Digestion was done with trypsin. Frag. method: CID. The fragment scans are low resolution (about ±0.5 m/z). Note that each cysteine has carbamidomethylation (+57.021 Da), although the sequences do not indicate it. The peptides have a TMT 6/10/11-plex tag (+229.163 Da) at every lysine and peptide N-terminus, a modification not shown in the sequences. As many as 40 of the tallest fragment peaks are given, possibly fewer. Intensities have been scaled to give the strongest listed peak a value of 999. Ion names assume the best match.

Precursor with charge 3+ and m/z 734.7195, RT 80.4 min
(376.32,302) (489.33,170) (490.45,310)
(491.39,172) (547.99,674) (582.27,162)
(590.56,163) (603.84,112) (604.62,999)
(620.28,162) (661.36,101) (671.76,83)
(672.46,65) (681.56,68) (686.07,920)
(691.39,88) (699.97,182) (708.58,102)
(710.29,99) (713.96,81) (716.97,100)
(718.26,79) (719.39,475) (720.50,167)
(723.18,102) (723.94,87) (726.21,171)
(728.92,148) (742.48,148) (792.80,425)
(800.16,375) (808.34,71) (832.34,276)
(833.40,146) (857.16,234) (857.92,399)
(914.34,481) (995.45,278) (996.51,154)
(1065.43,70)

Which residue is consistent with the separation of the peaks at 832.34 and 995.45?
The difference is 163.11, which corresponds to tyrosine (Y), residue mass 163.06.

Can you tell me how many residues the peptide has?
Its length is 15 residues.

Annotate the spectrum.
| m/z | ion |
|---|---|
| 376.32 | y1 |
| 489.33 | y2 |
| 490.45 | b7 2+ |
| 547.99 | b8 2+ |
| 582.27 | b3 |
| 604.62 | b9 2+ or y3 |
| 686.07 | b10 2+ |
| 710.29 | b4 |
| 718.26 | y10 2+ |
| 719.39 | y4 |
| 720.50 | y4 iso1 |
| 728.92 | p-H2O 3+ |
| 742.48 | b11 2+ |
| 800.16 | b12 2+ |
| 832.34 | y5 |
| 833.40 | y5 iso1 |
| 914.34 | b14 2+ |
| 995.45 | y6 |
| 996.51 | y6 iso1 |

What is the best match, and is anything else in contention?
SQHQGPDDIYLDDLK
Estimated probability: 0.99

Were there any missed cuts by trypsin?
Zero.

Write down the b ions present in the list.
b3, b4, b7, b8, b10, b11, b12 and b14.

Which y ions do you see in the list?
y1, y2, y4, y5, y6 and y10.

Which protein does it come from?
Phosphatidate phosphatase LPIN2 (Lpin2, Q99PI5), residues 392 to 406.